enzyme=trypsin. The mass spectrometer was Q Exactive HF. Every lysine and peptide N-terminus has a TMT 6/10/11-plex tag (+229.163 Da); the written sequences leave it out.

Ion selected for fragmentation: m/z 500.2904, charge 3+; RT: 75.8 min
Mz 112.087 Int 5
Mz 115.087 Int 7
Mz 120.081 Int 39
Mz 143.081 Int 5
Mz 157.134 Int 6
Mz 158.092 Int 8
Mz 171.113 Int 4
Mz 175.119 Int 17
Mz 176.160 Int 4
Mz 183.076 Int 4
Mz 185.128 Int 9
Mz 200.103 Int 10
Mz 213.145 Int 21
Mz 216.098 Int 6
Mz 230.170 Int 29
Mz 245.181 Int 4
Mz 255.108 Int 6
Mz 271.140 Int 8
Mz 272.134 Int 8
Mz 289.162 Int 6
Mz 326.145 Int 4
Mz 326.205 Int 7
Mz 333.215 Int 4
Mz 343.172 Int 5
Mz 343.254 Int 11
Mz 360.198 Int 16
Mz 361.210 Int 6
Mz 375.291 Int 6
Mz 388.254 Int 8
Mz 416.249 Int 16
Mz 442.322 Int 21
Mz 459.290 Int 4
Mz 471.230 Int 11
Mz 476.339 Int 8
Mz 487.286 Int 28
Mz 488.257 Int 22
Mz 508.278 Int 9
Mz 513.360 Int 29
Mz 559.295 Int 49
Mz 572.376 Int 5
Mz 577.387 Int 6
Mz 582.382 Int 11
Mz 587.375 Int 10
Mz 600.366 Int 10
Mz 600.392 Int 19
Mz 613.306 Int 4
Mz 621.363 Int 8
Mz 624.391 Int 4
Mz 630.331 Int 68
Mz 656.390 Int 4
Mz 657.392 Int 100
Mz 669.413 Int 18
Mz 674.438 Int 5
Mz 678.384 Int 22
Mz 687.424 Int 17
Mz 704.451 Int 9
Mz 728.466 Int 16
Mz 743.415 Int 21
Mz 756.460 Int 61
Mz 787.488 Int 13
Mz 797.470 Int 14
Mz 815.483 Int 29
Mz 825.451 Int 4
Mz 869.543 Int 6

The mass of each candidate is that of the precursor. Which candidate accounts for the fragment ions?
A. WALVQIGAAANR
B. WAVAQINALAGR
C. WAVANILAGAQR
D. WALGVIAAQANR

The answer is D, WALGVIAAQANR. b and y ions matched: 7 for A, 4 for B, 5 for C and 13 for D.

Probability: 0.99
Annotated peaks: {"175.12": "y1+", "289.16": "y2+", "360.20": "y3+", "488.26": "y4+", "559.30": "y5+", "630.33": "y6+", "743.42": "y7+", "416.25": "b1+", "487.29": "b2+", "600.37": "b3+", "657.39": "b4+", "756.46": "b5+", "869.54": "b6+", "158.09": "y1-NH3+", "272.13": "y2-NH3+", "343.17": "y3-NH3+", "471.23": "y4-NH3+", "613.31": "y6-NH3+", "825.45": "y8-NH3+", "388.25": "a1+", "459.29": "a2+", "572.38": "a3+", "728.47": "a5+", "115.09": "internal-AA-CO", "143.08": "internal-AA", "157.13": "internal-AL-CO", "171.11": "internal-LG", "185.13": "internal-AL", "200.10": "internal-AQ", "271.14": "internal-AAQ", "112.09": "imm R-NH3", "230.17": "cleaved tag"}